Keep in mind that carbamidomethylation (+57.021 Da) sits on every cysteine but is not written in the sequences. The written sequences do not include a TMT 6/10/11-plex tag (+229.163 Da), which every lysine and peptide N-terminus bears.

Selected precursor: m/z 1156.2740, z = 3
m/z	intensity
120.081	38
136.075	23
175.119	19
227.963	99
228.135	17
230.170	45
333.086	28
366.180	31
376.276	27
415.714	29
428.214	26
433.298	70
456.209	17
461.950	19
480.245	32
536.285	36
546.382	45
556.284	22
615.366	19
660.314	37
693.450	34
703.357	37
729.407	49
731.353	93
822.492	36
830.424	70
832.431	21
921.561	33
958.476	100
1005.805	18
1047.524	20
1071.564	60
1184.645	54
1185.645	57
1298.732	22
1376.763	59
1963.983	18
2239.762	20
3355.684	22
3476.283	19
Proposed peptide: NDSNAVQLLLCGDFNSLPDSGVVEFLGK
How sure: 0.90
Molecular formula: C147[13C]8H246N36[15N]2O49S | Theoretical neutral mass: 3465.7856 Da | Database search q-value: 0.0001 | Protein match: poly(A)-specific ribonuclease (twin, Q8IMX1) | Location: 415-442 | Taxon: Drosophila melanogaster | Residues whose order the peaks leave open: N1-N4, L10-L17, P18-V22
Fragment ions: [(376.28, "y1"), (433.30, "y2"), (546.38, "y3"), (693.45, "y4"), (822.49, "y5"), (921.56, "y6"), (1376.76, "y11"), (660.31, "b4"), (731.35, "b5"), (830.42, "b6"), (958.48, "b7"), (1071.56, "b8"), (1184.65, "b9"), (703.36, "a5"), (228.14, "internal VQ"), (333.09, "internal CGD"), (456.21, "internal PDSGV"), (120.08, "immonium F"), (230.17, "whole tag"), (1185.65, "b9 13C")]

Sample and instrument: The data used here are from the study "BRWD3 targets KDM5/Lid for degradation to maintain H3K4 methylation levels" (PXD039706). Organism of origin: Drosophila melanogaster. Conditions of this sample: material: embryos; time: 18-24 h after egg laying; extract: anti-HA immunoprecipitation; mixed conditions: BRWD3-HA IP and Oregon-R control IP, 3 replicates each. The protein sample was treated with trypsin for digestion. Note that the data were acquired on Orbitrap Fusion with HCD fragmentation.